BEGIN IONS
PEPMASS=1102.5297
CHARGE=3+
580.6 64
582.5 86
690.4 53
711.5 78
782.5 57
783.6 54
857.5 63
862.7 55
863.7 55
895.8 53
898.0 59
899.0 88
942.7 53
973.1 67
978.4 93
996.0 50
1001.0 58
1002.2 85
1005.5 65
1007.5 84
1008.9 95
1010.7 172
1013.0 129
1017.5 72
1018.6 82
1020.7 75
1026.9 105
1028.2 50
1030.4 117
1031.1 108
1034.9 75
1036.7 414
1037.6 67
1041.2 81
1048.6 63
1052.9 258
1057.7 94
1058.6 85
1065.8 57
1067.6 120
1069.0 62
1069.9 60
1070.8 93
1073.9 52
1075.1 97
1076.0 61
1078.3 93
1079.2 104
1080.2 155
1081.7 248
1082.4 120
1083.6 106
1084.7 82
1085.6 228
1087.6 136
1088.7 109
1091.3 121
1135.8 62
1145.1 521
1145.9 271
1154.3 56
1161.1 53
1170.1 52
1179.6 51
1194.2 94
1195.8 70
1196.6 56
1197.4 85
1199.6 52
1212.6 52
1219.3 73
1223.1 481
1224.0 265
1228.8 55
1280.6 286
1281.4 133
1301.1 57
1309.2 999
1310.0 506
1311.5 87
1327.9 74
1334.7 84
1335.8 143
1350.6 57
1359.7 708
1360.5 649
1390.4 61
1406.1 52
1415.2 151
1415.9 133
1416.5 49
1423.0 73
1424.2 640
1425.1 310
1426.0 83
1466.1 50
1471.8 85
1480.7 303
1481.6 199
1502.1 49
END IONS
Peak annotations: 582.5 (y5) | 690.4 (b6) | 782.5 (y7) | 898.0 (b17++) | 942.7 (y18++) | 978.4 (y19++) | 1018.6 (b10) | 1194.2 (y22++) | 1280.6 (y24++) | 1480.7 (y28++)
Putative peptide: AQM[Oxidation]IETGDGVDW[Dioxidation]ATAEALAFATLLAEGNHVR
Match probability: 30%
Could also be: something else (70%)
Precursor neutral mass: 3304.567 Da

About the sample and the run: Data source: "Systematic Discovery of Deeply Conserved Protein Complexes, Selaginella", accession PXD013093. Organism(s): Selaginella moellendorffii. The peptides result from digestion with trypsin. Run on Orbitrap Fusion Lumos. Expect fragment mass errors of up to 0.5 m/z.